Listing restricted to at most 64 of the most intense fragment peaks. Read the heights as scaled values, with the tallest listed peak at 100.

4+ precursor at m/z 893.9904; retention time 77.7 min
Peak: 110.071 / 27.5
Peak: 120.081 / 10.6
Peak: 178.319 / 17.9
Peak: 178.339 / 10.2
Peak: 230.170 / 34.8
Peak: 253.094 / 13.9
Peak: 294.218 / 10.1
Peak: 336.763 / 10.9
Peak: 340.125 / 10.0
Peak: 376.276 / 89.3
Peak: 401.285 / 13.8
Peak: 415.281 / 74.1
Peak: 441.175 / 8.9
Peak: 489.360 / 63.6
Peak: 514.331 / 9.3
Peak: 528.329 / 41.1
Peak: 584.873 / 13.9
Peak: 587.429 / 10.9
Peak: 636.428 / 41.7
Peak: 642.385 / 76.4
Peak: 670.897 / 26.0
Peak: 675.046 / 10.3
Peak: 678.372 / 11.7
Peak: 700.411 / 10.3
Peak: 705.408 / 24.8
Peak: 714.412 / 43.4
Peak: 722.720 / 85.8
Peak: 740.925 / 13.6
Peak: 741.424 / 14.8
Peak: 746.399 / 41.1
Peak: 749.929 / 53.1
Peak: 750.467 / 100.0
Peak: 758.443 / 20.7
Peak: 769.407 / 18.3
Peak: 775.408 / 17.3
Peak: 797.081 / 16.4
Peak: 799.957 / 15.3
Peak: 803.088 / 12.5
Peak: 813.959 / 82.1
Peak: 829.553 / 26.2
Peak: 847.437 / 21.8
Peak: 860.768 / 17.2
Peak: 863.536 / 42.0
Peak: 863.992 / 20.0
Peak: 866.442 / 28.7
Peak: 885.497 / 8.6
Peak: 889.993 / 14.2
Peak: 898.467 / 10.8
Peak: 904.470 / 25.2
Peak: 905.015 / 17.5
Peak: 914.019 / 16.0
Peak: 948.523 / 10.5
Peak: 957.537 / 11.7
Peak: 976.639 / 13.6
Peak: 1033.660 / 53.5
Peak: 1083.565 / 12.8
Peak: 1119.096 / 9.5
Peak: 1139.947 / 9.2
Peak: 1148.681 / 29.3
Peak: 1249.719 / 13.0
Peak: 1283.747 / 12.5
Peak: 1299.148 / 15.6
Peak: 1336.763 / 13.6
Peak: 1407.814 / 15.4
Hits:
1) [TMT6plex]-K[TMT6plex]IEPELDGSAQVTSHDASTN[Deamidated]GLINFIK[TMT6plex]: 98%
Mods: a TMT 6/10/11-plex tag on the N-terminus, a TMT 6/10/11-plex tag on K1, deamidation on N20 and a TMT 6/10/11-plex tag on K27
Monoisotopic mass: 3571.9342 Da
Precursor error: -0.5 ppm
Matched intensity: 78%
Cleavages seen: 21 of 26
Organism: Homo sapiens
Neutral mass: 3571.932 Da
Order not fixed by the main ion series: I2-E3, P4-E5, V12-T13, H15-D16
Identified fragments: 750.467 y4 | 376.276 y1 | 722.720 b16³⁺ | 813.959 b11²⁺ | 642.385 b7²⁺ | 415.281 b3²⁺ | 489.360 y2 | 1033.660 y7 | 749.929 b10²⁺ | 714.412 b9²⁺ | 636.428 y3 | 528.329 b5²⁺ | 746.399 b17³⁺ | 230.170 tag ion | 1148.681 y8 | 866.442 b21³⁺ | 110.071 H immonium | 829.553 b3 | 670.897 b8²⁺ | 705.408 b9-H2O²⁺ | 847.437 b20³⁺ | 905.015 b13-H2O²⁺ | 775.408 b18³⁺ | 914.019 b13²⁺ | 1299.148 b21²⁺ | 1407.814 y11 | 741.424 b10-H2O²⁺+i | 584.873 b6²⁺ | 253.094 int. HD | 976.639 y6 | 740.925 b10-H2O²⁺ | 1336.763 y10 | 957.537 b14²⁺ | 587.429 b1 | 120.081 F immonium | 948.523 b14-H2O²⁺ | 294.218 b1²⁺ | 340.125 int. SHD | 1119.096 b17²⁺ | 441.175 int. TSHD

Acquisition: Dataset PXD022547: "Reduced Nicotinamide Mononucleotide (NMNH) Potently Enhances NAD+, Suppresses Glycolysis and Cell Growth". Organism(s): Homo sapiens. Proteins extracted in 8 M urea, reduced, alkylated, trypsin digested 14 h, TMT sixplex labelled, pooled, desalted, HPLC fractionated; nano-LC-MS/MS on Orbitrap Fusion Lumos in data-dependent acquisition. Conditions of this sample: material: cultured cells. Enzymatic digestion was performed using trypsin. The instrument was Orbitrap Fusion Lumos, and the fragmentation method was HCD.